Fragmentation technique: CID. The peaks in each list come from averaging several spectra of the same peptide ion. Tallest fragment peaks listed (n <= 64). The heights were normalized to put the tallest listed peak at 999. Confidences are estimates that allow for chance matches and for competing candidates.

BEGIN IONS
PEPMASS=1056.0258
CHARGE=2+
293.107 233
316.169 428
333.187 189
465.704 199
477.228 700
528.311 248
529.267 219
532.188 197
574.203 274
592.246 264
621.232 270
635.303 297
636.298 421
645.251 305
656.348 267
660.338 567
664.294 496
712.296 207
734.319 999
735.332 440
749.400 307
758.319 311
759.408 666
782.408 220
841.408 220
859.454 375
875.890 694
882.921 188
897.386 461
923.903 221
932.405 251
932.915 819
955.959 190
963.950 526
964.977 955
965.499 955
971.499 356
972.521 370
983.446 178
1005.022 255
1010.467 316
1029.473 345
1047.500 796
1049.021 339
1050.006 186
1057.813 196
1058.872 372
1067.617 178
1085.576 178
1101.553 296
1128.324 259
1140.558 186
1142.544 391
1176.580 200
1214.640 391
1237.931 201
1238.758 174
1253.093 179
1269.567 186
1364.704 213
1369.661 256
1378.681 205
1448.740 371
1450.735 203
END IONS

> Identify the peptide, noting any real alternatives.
{"IAYEN[+0.9840]AAYIENVVNNVWK": "secure, 99%"}

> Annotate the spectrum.
333.187 (y2), 477.228 (b4), 529.267 (y4-NH3), 592.246 (b5), 660.338 (y5), 734.319 (b7), 735.332 (b7 isotope), 759.408 (y6), 897.386 (b8), 963.950 (y16++), 972.521 (y8), 1010.467 (b9), 1047.500 (p-NH3++), 1101.553 (y9), 1214.640 (y10), 1448.740 (y12)

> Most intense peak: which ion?
That's b7 at m/z 734.319, in other words the first 7 residues (IAYENAA), charge 1+.

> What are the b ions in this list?
b4, b5, b7, b8 and b9.

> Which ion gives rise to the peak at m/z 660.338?
m/z 660.338 = y5; the last 5 residues (NNVWK), charge 1+.